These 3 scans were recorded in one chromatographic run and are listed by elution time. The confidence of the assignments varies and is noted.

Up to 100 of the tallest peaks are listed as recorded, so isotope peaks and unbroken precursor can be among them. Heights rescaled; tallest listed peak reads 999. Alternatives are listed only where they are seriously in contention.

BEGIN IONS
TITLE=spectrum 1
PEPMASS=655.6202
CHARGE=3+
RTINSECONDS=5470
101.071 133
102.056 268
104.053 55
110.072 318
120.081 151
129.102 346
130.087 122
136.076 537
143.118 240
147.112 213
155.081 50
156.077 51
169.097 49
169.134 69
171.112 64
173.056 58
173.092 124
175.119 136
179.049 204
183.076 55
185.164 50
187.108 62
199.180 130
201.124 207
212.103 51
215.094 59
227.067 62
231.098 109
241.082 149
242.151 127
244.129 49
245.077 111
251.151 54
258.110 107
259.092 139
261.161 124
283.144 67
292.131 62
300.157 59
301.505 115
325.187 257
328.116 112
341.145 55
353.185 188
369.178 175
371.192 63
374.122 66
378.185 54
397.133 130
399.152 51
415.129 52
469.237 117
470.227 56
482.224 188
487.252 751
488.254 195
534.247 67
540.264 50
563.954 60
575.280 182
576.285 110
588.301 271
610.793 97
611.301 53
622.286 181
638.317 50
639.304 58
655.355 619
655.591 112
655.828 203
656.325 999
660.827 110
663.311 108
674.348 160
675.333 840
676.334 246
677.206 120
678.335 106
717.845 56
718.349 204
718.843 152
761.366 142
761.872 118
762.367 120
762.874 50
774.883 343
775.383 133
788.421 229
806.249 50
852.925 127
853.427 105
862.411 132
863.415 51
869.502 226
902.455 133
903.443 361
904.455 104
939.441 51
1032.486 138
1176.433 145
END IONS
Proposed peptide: EAGIEMGDEEDLSTPNEK as its M+1 isotope (0.99)
Molecular formula: C79H126N20O36S; Matched intensity: 35%; Cleavages seen: 9 of 17; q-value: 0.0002; Order not shown by the fragments: E1-G3, E5-E9, P15-E17
Assigned peaks: 102.056 [a1] | 104.053 [imm(M)] | 129.102 [y1-H2O] | 130.087 [y1-NH3] | 147.112 [y1] | 173.092 [a2] | 183.076 [b2-H2O] | 242.151 [int AGI] | 244.129 [y4++] | 258.110 [b3] | 300.157 [int GIE] | 341.145 [int PNE] | 353.185 [b4-H2O] | 371.192 [b4] | 374.122 [int DEE] | 469.237 [y4-H2O] | 470.227 [y4-NH3] | 482.224 [b5-H2O] | 487.252 [y4] | 488.254 [y4 13C] | 588.301 [y5] | 675.333 [y6] | 676.334 [y6 13C] | 788.421 [y7] | 903.443 [y8] | 1032.486 [y9] | 1176.433 [b11]

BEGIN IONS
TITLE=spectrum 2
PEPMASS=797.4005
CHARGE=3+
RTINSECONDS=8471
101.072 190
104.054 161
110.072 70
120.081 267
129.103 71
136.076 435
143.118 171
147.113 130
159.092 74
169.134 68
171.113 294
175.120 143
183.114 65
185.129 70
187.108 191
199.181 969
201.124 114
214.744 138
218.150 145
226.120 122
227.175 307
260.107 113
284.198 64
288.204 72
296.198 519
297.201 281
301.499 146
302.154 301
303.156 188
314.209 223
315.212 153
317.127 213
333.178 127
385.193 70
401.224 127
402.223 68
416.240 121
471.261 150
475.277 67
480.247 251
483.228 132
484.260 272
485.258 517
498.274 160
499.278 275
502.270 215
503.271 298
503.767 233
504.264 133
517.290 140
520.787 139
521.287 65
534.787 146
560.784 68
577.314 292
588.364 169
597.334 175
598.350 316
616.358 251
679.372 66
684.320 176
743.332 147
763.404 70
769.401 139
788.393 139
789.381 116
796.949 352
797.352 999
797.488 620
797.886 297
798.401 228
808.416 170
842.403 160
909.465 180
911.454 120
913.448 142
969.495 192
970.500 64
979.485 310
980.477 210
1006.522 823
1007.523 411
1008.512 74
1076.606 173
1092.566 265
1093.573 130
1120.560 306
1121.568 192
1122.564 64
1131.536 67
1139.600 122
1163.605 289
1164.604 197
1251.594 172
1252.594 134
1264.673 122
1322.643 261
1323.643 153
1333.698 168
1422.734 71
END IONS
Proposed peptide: LIGDAAK(+58.01)NQVAMNPTNTIFDAK (0.25)
Assigned peaks: 101.072 [imm(Q)] | 104.054 [imm(M)] | 120.081 [imm(F)] | 129.103 [y1-H2O] | 147.113 [y1] | 199.181 [a2] | 201.124 [y2-NH3] | 218.150 [y2] | 227.175 [b2] | 284.198 [b3] | 302.154 [int VAM] | 317.127 [int AMN] | 333.178 [y3] | 480.247 [y4] | 485.258 [b9++] | 534.787 [b10++] | 560.784 [y10++] | 808.416 [y7] | 909.465 [y8] | 969.495 [b9] | 970.500 [b9 13C] | 1006.522 [y9] | 1007.523 [y9 13C] | 1120.560 [y10] | 1121.568 [y10 13C] | 1122.564 [y10 13C2] | 1139.600 [b11] | 1251.594 [y11] | 1252.594 [y11 13C] | 1322.643 [y12] | 1323.643 [y12 13C]

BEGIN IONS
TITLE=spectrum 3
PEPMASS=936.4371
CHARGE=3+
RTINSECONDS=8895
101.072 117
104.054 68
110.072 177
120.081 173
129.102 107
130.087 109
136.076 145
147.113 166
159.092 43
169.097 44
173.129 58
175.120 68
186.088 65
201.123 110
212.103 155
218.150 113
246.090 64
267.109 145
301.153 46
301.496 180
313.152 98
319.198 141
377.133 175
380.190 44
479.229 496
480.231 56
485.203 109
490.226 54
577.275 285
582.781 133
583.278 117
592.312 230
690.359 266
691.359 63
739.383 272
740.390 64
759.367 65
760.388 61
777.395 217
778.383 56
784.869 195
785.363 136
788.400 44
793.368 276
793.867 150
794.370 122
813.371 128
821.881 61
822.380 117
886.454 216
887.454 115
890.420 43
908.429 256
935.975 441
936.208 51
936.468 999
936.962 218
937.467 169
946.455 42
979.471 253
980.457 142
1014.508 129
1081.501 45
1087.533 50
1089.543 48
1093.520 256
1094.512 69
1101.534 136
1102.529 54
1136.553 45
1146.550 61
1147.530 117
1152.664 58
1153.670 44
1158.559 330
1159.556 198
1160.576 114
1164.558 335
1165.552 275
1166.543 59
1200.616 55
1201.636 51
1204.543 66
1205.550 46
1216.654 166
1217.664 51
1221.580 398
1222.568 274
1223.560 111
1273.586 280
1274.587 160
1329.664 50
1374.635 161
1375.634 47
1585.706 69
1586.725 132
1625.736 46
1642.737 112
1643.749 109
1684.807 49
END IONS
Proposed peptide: HEGPGVLSMANAGPNTN(+0.98)GSQFFIC(+57.02)TAK as its M+1 isotope (0.90)
Molecular formula: C120H184N34O40S2; Matched intensity: 67%; Cleavages seen: 21 of 26; Order not shown by the fragments: H1-E2, G3-V6, P14-N15
Assigned peaks: 101.072 [imm(Q)] | 104.054 [imm(M)] | 110.072 [imm(H)] | 120.081 [imm(F)] | 129.102 [y1-H2O] | 130.087 [y1-NH3] | 147.113 [y1] | 186.088 [int AN] | 201.123 [y2-NH3] | 212.103 [int PN] | 218.150 [y2] | 267.109 [b2] | 313.152 [int PNT] | 319.198 [y3] | 380.190 [b8-H2O++] | 479.229 [y4] | 480.231 [y4 13C] | 485.203 [int PNTN(+0.98)G] | 577.275 [b6] | 582.781 [b12++] | 583.278 [b12++ 13C] | 592.312 [y5] | 690.359 [b7] | 691.359 [b7 13C] | 739.383 [y6] | 740.390 [y6 13C] | 759.367 [b8-H2O] | 777.395 [b8] | 784.869 [y14-NH3++] | 793.368 [y14++] | 793.867 [y14++ 13C] | 794.370 [y14++ 13C2] | 813.371 [y15-NH3++] | 821.881 [y15++] | 822.380 [y15++ 13C] | 886.454 [y7] | 887.454 [y7 13C] | 890.420 [b9-H2O] | 908.429 [b9] | 979.471 [b10] | 1014.508 [y8] | 1093.520 [b11] | 1101.534 [y9] | 1102.529 [y9 13C] | 1136.553 [a12] | 1146.550 [b12-H2O] | 1147.530 [b12-NH3] | 1158.559 [y10] | 1159.556 [y10 13C] | 1164.558 [b12] | 1165.552 [b12 13C] | 1204.543 [b13-NH3] | 1205.550 [b13-NH3 13C] | 1221.580 [b13] | 1273.586 [y11] | 1274.587 [y11 13C] | 1374.635 [y12] | 1375.634 [y12 13C] | 1625.736 [y15-NH3] | 1642.737 [y15] | 1643.749 [y15 13C]

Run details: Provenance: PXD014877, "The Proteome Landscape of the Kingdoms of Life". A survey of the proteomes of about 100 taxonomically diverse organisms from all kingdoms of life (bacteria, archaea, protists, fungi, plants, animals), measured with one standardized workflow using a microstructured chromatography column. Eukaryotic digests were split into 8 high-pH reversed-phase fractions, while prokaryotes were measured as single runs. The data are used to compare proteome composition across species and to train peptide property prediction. Digested with trypsin. Recorded with HCD fragmentation (instrument: Q Exactive).